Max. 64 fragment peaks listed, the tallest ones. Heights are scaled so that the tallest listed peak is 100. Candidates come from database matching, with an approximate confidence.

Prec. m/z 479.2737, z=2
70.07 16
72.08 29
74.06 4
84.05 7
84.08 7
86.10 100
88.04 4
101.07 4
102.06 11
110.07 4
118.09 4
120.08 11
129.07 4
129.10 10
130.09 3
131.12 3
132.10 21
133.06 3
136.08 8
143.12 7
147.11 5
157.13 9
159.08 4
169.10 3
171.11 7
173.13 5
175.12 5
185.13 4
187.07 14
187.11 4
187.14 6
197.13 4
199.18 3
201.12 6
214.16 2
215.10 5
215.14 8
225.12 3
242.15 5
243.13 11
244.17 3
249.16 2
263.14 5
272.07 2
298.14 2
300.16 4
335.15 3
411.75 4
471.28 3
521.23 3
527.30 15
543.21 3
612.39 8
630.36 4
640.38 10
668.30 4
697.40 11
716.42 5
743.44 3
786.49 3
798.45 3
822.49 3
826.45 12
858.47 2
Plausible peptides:
#1 VDLANALGGK: 0.60
Precursor neutral mass: 956.533 Da
Labelled peaks: immonium L/I at 86.10, immonium V at 72.08, y1-H2O at 129.10, immonium K-NH3 at 84.08, y1 at 147.11, int(ALG) at 242.15, b2 at 215.10, int(DLA) at 300.16, a2 at 187.11, y7 at 630.36, immonium D at 88.04, y1-NH3 at 130.09, y8 at 743.44, y9 at 858.47

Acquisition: The sample: organism: Montipora capitata; material: skeletal matrix; treatment: non-bleached. Protease: trypsin. Acquisition: HCD on Q Exactive.